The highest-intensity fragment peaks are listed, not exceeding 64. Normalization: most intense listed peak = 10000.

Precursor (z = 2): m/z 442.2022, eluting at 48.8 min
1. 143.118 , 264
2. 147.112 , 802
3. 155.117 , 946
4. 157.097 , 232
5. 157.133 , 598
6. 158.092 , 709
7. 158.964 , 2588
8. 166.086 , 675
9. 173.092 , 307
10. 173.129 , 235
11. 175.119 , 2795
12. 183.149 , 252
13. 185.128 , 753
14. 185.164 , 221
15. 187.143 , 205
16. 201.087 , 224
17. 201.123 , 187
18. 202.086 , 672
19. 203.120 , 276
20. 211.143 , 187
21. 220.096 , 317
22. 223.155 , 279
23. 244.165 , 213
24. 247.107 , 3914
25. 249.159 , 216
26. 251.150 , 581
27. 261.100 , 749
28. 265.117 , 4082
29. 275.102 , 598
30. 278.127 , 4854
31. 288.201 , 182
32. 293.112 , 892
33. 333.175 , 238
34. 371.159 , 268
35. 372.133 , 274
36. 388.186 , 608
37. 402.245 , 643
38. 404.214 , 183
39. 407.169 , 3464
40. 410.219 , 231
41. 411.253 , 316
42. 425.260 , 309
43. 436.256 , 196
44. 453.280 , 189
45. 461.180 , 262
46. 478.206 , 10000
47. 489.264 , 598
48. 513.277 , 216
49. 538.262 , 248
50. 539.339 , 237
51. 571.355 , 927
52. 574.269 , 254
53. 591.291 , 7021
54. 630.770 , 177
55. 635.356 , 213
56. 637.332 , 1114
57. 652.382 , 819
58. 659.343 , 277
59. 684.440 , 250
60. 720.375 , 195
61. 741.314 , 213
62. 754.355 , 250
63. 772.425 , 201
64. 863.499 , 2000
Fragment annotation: 157.133 internal-LA-28 | 158.092 y1-17 | 173.092 internal-AE-28 | 175.119 y1 | 185.128 internal-LA | 201.087 internal-AE | 261.100 y2-17 | 265.117 a2 | 275.102 b2-18 | 278.127 y2 | 293.112 b2 | 388.186 b3-18 | 407.169 y3 | 461.180 y4-17 | 478.206 y4 | 574.269 y5-17 | 591.291 y5 | 754.355 y6
Best candidate: EYLAECR (99%)
Monoisotopic mass: 882.3906 Da | Share of listed intensity explained: 62% | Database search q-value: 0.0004 | Source protein: Paternally-expressed gene 3 protein (Peg3, A0A8I5Y6D0) | Location: 484-490 | Species: Rattus norvegicus | Order taken from the database: none

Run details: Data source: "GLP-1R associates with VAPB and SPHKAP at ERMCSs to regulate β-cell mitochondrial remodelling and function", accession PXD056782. Taxon: Rattus norvegicus. Experimental condition: material: beta cell line (insulinoma cells); extract: anti-FLAG co-immunoprecipitate, on-bead tryptic digest. Enzyme used for proteolysis: trypsin. Fragmentation was carried out by HCD, with Q Exactive as the instrument.